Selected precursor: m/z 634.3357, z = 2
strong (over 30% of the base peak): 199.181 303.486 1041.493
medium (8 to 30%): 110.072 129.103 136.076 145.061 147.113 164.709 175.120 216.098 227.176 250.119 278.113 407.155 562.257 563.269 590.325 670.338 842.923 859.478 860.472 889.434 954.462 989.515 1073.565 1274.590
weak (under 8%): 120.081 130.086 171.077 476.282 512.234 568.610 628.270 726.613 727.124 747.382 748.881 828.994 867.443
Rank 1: LLSSNYNLTSR
Probability correct: 0.99
Modified residues: none
Formula: C54H90N16O19
Monoisotopic mass: 1266.6568 Da
Precursor error: +0.0 ppm
Bonds covered: 5 of 10
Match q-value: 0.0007
Protein's organism: Drosophila melanogaster
Order not shown by the fragments: S4-Y6, L8-S10
Peaks accounted for: y9 at 1041.493; a2 at 199.181; y8 at 954.462; Y immonium at 136.076; b2 at 227.176; y5 at 590.325; y1 at 175.120; y4 at 476.282

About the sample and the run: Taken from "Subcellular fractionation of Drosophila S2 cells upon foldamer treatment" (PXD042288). Material from Drosophila melanogaster was analysed. The study examines how synthetic foldamers that mimic double-stranded DNA affect the chromatin-bound proteome, with a focus on interference with the origin recognition complex. Drosophila cells were grown with 10 µM foldamer or without foldamer for 48 h, then separated into subcellular fractions for proteomic comparison. The sample: material: cultured cells; medium: Schneider's Drosophila medium; time: 48 h. Cleaved with trypsin. Spectra were recorded on Q Exactive HF using HCD fragmentation.